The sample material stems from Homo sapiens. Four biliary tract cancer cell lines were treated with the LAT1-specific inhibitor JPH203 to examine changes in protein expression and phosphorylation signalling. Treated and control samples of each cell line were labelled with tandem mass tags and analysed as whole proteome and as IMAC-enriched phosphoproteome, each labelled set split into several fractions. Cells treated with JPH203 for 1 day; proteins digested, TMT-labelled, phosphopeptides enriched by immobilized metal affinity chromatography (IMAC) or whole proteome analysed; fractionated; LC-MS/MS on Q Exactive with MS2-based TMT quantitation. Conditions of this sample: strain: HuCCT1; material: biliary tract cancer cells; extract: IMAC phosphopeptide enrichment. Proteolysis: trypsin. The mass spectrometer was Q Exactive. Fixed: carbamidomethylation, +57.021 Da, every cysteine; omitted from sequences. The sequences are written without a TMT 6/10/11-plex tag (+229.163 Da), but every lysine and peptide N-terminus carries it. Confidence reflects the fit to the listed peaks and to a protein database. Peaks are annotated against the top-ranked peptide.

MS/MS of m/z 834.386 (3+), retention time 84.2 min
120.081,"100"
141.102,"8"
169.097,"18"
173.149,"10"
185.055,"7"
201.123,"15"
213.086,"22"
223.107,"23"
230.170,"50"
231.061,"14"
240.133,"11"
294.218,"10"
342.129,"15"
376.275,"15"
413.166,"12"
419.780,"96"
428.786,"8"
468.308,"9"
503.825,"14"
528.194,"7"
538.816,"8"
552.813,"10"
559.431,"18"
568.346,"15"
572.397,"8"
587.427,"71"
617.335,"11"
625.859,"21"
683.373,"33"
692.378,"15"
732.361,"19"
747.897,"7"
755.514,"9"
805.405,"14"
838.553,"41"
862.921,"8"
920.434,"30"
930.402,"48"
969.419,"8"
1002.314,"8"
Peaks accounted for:
120.081  imm(F)
141.102  int PA-CO
169.097  int PA
223.107  y2
230.170  whole tag
231.061  int DD
294.218  b1++
413.166  int PAED
419.780  b4-H3PO4++
468.308  b5-H3PO4++
503.825  b6-H3PO4++
528.194  int PAEDD
552.813  b6++
559.431  a1
568.346  b7-H3PO4++
587.427  b1
617.335  b7++
625.859  b8-H3PO4++
683.373  b9-H3PO4++
732.361  b9++
747.897  b10-H3PO4++
755.514  b3
805.405  b11-H3PO4++
838.553  b4-H3PO4
862.921  b12-H3PO4++
920.434  b13-H3PO4++
969.419  b13++
Assignment: KPAT[+79.9663]PAEDDEDDDIDLFG - 99%
Elemental formula: C99[13C]8H164N21[15N]2O43P | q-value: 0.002 | Taxon: Homo sapiens | Observed mass: 2500.136 Da | Termini: one end was not made by the enzyme